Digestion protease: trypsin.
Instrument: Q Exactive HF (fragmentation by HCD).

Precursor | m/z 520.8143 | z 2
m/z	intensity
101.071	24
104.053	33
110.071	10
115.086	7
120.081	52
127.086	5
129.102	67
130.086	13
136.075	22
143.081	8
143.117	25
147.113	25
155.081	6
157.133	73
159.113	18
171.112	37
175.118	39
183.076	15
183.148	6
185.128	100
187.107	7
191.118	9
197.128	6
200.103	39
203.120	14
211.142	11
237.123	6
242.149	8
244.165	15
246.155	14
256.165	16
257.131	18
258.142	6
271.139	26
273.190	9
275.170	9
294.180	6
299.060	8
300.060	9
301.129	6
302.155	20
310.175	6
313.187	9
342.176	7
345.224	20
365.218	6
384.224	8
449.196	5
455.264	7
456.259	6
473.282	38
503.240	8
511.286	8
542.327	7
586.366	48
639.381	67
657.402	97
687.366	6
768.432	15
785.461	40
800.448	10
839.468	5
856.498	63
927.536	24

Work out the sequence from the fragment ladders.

At charge 2+, a precursor m/z of 520.8143 gives a neutral mass of 1039.614 Da.

Series: y; read from: C-terminus; start: water plus a proton (19.018):
y1 175.118: +156.100 = R
y2 246.155: +71.037 = A
y3 345.224: +99.069 = V
y4 473.282: +128.058 = Q
y5 586.366: +113.084 = L/I
y6 657.402: +71.036 = A
y7 785.461: +128.059 = Q
y8 856.498: +71.037 = A
y9 927.536: +71.038 = A
Last y -> MH+ (whole peptide): 113.09 = L/I

b series | from N-terminus | start H+ (1.007):
b2 185.128: +184.121 = a gap that fits A + L/I (order open)
b3 256.165: +71.037 = A
b4 384.224: +128.059 = Q
b5 455.264: +71.040 = A

The sequence assigned to this spectrum is LAAQALQVAR, and its computed mass is 1039.614 Da. Note that the steps do not separate L from I.

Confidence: 99%
Ion assignments: 101.071 is Q immonium, 115.086 is AA-CO internal, 143.081 is AA internal, 143.117 is VA-CO internal, 157.133 is a2, 171.112 is VA internal, 175.118 is y1, 185.128 is b2, 200.103 is AQ internal, 242.149 is LQ internal, 246.155 is y2, 256.165 is b3, 271.139 is AAQ internal, 313.187 is QAL internal, 342.176 is AAQA internal, 345.224 is y3, 384.224 is b4, 455.264 is b5, 456.259 is y4-NH3, 473.282 is y4, 586.366 is y5, 657.402 is y6, 768.432 is y7-NH3, 785.461 is y7, 839.468 is y8-NH3, 856.498 is y8, 927.536 is y9